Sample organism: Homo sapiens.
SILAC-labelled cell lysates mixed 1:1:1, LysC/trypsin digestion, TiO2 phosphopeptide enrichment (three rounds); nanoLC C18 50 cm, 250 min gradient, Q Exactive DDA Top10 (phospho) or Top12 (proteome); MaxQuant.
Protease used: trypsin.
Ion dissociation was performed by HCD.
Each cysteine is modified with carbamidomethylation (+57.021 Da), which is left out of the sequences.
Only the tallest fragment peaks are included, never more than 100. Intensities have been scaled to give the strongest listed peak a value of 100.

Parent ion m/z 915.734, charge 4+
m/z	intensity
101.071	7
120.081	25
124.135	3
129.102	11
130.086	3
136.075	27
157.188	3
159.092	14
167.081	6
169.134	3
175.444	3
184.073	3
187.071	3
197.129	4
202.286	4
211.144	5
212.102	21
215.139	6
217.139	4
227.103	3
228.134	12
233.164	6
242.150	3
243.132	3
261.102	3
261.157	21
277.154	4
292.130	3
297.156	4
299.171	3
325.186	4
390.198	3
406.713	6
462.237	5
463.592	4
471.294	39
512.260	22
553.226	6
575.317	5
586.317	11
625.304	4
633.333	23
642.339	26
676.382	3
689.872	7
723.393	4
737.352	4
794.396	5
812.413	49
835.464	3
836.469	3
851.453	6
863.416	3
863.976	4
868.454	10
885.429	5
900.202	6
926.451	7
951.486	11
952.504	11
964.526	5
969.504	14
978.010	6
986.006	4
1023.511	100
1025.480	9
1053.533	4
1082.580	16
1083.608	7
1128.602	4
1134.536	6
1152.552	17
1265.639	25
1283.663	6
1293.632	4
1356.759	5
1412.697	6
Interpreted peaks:
261.157  y2 +NK
471.294  y4 +PL
586.317  y5 +D
812.413  y7 +PE
406.713  y7^2+
926.451  y8 +N
1023.511  y9 +P
512.260  y9^2+
1152.552  y10 +E
1265.639  y11 +L
633.333  y11^2+
1412.697  y12 +F
868.454  b7
969.504  b8 +T
1082.580  b9 +I
1283.663  b11 +NS
642.339  b11^2+
129.102  y1-H2O
130.086  y1-NH3
794.396  y7-H2O
1134.536  y10-H2O
737.352  b6-H2O
951.486  b8-H2O
689.872  b12-H2O^2+
169.134  internal PV-CO
197.129  internal PV
211.144  internal PL
212.102  internal PN
215.139  internal LT
227.103  internal EP
228.134  internal IN
242.150  internal LQ
243.132  internal LE
277.154  internal IY
292.130  internal QY
299.171  internal GLQ
325.186  internal PLN
462.237  internal YGLQ
553.226  internal PNPED
101.071  imm. Q
120.081  imm. F
136.075  imm. Y
159.092  imm. W
Candidate peptides:
#1 EDWKPVLTINSIIYGLQYLFLEPNPEDPLNK isolated at M+1 | 90%
PTMs: none | Formula: C172H260N38O50 | Explained intensity: 80% | Cleavages seen: 13 of 30 | Precursor neutral mass: 3658.907 Da (M+1 peak) | Residues the ladder does not order: E1-L7, N10-S11, I12-L19, P25-E26, P28-L29, N30-K31